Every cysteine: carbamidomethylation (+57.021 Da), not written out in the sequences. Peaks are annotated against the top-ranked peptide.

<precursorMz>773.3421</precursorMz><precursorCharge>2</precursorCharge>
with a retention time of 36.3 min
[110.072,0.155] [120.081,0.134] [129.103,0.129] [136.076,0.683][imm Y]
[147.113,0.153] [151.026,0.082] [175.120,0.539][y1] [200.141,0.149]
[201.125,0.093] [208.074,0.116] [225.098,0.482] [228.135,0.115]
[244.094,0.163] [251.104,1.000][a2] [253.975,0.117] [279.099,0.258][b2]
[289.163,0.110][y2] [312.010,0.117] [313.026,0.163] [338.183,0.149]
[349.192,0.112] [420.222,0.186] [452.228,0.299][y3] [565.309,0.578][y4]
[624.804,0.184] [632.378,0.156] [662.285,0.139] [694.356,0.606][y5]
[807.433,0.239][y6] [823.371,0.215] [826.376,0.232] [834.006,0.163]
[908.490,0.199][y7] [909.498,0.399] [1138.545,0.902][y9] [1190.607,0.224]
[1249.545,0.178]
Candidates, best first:
1. DYQ(deam)DDTLELYNR 0.90
2. DYQDDTLELYNR picked at isotope +1 0.05
Either deamidation, or the instrument picked a heavier isotope.
Modifications: deamidation on Q3
Elemental formula: C66H96N16O27
Calculated mass: 1544.6631 Da
Error: +4.2 ppm
Bond coverage: 9 of 11
Protein's organism: Homo sapiens
Observed mass: 1544.670 Da

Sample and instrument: Organism: Homo sapiens. Proteins were subjected to digestion with trypsin. Spectra were acquired by HCD fragmentation.